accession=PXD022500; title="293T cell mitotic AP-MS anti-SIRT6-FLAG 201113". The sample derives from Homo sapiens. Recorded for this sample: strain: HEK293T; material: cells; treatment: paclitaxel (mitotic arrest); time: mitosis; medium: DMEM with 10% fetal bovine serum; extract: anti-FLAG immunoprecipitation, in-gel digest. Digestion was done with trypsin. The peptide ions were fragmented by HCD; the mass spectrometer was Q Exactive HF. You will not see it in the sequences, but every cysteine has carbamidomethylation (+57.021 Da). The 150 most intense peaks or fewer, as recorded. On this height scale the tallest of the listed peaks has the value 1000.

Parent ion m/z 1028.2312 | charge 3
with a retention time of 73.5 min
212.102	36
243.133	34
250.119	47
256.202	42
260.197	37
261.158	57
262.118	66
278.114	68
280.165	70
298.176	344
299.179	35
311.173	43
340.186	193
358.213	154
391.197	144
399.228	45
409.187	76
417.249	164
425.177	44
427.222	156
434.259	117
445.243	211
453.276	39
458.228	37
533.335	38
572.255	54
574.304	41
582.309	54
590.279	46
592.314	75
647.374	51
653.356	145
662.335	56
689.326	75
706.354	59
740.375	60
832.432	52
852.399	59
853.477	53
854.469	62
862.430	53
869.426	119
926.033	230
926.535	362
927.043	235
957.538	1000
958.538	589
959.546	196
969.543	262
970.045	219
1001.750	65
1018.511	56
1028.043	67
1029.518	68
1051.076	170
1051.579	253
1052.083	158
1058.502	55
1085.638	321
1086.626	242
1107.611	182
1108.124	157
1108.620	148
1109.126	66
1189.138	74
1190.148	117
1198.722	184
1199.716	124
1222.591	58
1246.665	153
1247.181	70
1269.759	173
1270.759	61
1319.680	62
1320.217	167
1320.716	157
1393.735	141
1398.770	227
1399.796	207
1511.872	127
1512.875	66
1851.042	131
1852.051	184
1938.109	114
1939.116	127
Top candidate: SPIFFNYLYSPLEIEALKPNVNVSSLK (fairly confident, 90%)
Modified residues: none
Chemical formula: C146H224N32O41
Mass error: +9.4 ppm
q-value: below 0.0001
From protein: Myotubularin-related protein 13 (SBF2, Q86WG5)
Position in protein: 1552-1578
Measured neutral mass: 3081.672 Da
Residues whose order the peaks leave open: S1-I3, P11-E13, P19-V21, L26-K27
Peak annotations: 212.102 [internal PN] | 243.133 [internal LE] | 250.119 [internal NY-CO] | 260.197 [y2] | 261.158 [internal IF] | 262.118 [internal FN] | 278.114 [internal NY] | 280.165 [b3-H2O] | 298.176 [b3] | 299.179 [b3 isotope] | 311.173 [internal PNV] | 340.186 [internal PLE] | 358.213 [internal PIF] | 391.197 [internal NYL] | 409.187 [internal FFN] | 417.249 [a4] | 434.259 [y4] | 445.243 [b4] | 533.335 [y5] | 574.304 [b5-H2O] | 582.309 [internal PLEIE] | 592.314 [b5] | 647.374 [y6] | 689.326 [b6-NH3] | 706.354 [b6] | 852.399 [b7-NH3] | 869.426 [b7] | 926.033 [y17²⁺] | 926.535 [y17²⁺ isotope] | 927.043 [y17²⁺ 2nd isotope] | 957.538 [y9] | 958.538 [y9 isotope] | 959.546 [y9 2nd isotope] | 969.543 [y18²⁺] | 970.045 [y18²⁺ isotope] | 1051.076 [y19²⁺] | 1051.579 [y19²⁺ isotope] | 1052.083 [y19²⁺ 2nd isotope] | 1085.638 [y10] | 1107.611 [y20²⁺] | 1189.138 [y21²⁺] | 1198.722 [y11] | 1199.716 [y11 isotope] | 1269.759 [y12] | 1270.759 [y12 isotope] | 1398.770 [y13] | 1511.872 [y14] | 1512.875 [y14 isotope] | 1851.042 [y17] | 1852.051 [y17 isotope] | 1938.109 [y18] | 1939.116 [y18 isotope]